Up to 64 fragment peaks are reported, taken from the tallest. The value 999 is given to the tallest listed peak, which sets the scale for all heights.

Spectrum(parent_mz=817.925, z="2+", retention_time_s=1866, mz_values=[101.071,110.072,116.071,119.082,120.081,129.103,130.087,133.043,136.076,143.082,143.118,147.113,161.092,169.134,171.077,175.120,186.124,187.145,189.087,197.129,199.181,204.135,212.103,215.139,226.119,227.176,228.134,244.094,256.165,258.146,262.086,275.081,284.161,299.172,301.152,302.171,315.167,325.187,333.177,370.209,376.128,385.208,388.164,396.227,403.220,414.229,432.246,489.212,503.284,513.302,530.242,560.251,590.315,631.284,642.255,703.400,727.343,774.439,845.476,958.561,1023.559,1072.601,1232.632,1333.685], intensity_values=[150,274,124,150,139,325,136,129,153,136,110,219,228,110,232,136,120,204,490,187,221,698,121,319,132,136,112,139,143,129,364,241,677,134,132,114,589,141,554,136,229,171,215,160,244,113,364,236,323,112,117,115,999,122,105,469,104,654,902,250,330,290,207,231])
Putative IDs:
* STITC[Carbamidomethyl]NLAAISAVEGK | very high, 99%
Mods: carbamidomethylation on C5 | Chemical formula: C68H119N19O25S | Monoisotopic mass: 1633.8345 Da | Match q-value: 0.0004 | Measured neutral mass: 1633.835 Da | Residues whose order the peaks leave open: S1-T2
Assigned peaks: {"y1": 147.113, "y2": 204.135, "y3": 333.177, "y4": 432.246, "y5": 503.284, "y6": 590.315, "y7": 703.400, "y8": 774.439, "y9": 845.476, "y10": 958.561, "y11": 1072.601, "y12": 1232.632, "y13": 1333.685, "b2": 189.087, "b3": 302.171, "b4": 403.220, "y1-H2O": 129.103, "y1-NH3": 130.087, "y2-H2O": 186.124, "y3-H2O": 315.167, "b2-H2O": 171.077, "b3-H2O": 284.161, "b4-H2O": 385.208, "a2": 161.092, "AA internal": 143.082, "TI-CO internal": 187.145, "TI-H2O internal": 197.129, "TI internal": 215.139, "NL internal": 228.134, "LAA internal": 256.165, "SAV internal": 258.146, "TC[Carbamidomethyl] internal": 262.086, "C[Carbamidomethyl]N internal": 275.081, "NLA internal": 299.172, "NLAA internal": 370.209, "TC[Carbamidomethyl]N internal": 376.128, "C[Carbamidomethyl]NL internal": 388.164, "ITC[Carbamidomethyl]N internal": 489.212, "C(cam) immonium": 133.043}

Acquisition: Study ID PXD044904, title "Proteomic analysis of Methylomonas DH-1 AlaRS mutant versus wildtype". The sample was prepared from Methylomonas sp. Cell lysate proteins (100 µg) in TEAB reduced with DTT, alkylated with IAA, trypsin-digested, desalted on Oasis HLB; nanoLC on PepMap C18 50 cm, 130 min gradient; Q Exactive Plus positive mode, data-dependent top 12. Sample conditions: strain: DH-1; material: cells; medium: nitrate mineral salts medium with 20% methane. Protease used: trypsin. Tandem mass spectra were obtained on Q Exactive Plus by means of HCD fragmentation.